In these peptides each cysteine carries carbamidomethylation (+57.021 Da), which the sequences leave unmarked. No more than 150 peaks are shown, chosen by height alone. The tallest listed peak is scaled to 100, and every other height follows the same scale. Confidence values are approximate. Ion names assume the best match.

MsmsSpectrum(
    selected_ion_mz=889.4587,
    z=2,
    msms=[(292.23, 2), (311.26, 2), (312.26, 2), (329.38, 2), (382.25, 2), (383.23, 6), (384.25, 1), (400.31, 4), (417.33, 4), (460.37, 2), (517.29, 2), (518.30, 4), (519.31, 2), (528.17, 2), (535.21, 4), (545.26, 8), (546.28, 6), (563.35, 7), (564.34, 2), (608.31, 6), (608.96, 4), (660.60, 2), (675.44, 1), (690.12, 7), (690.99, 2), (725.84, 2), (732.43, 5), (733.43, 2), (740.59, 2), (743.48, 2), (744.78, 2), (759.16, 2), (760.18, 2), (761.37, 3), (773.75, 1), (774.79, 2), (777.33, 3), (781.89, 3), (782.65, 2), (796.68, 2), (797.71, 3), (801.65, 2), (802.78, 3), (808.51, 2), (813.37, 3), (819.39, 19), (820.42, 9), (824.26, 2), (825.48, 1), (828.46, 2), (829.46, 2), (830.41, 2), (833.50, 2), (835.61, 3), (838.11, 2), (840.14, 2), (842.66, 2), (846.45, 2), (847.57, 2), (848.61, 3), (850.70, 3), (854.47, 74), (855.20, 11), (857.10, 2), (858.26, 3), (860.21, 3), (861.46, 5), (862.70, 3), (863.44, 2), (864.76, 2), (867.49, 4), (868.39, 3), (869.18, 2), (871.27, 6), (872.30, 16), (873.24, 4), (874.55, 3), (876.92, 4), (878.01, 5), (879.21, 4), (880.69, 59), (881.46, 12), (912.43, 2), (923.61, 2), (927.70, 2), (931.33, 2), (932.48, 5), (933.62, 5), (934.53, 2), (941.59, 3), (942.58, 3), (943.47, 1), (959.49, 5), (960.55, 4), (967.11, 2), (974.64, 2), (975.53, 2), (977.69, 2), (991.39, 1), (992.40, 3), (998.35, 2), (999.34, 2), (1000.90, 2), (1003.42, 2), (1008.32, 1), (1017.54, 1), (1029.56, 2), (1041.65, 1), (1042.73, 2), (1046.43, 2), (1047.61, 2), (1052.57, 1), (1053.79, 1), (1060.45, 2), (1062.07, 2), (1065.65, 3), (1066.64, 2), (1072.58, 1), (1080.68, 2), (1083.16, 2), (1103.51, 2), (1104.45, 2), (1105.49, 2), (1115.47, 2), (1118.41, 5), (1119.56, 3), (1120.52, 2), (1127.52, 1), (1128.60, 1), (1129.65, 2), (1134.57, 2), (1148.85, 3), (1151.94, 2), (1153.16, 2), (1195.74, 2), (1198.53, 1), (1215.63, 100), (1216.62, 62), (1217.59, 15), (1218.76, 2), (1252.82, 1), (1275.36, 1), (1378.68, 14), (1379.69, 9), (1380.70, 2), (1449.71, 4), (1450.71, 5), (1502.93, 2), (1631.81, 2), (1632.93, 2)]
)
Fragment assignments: 732.43 (y(7)); 819.39 (y(8) +S); 932.48 (y(9) +I); 1215.63 (y(11) +PW); 608.31 (y(11)(2+)); 1378.68 (y(12) +Y); 1449.71 (y(13) +A); 781.89 (y(14)(2+) +L); 400.31 (b(4)); 563.35 (b(5) +Y); 846.45 (b(7) +PW); 959.49 (b(8) +I); 1103.51 (b(10) +SG); 1217.59 (b(11) +N); 312.26 (b(3)-NH3); 382.25 (b(4)-H2O); 383.23 (b(4)-NH3); 545.26 (b(5)-H2O); 829.46 (b(7)-NH3); 535.21 (a(5)); 880.69 (parent-H2O(2+)); 384.25 (b(4)-NH3 M+1); 564.34 (b(5) M+1); 733.43 (y(7) M+1); 820.42 (y(8) M+1); 960.55 (b(8) M+1); 1104.45 (b(10) M+1); 1216.62 (y(11) M+1); 1218.76 (b(11) M+1); 1379.69 (y(12) M+1); 1450.71 (y(13) M+1)
ID: QSLAYPWISGNTALEK
Confidence: 99%
Modified residues: none
Molecular formula: C81H124N20O25
Error: -1.0 ppm
Intensity explained: 49%
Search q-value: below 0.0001
Neutral mass: 1776.903 Da
Order not shown by the fragments: Q1-S2, P6-W7, T12-K16

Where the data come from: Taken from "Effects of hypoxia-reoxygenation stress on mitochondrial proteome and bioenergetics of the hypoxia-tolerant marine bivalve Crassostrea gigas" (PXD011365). organism=Magallana gigas. Sample conditions: material: gill mitochondria; extract: phosphoprotein-enriched mitochondrial proteins. Proteolytic enzyme: trypsin. Expect fragment mass errors of up to 0.5 m/z.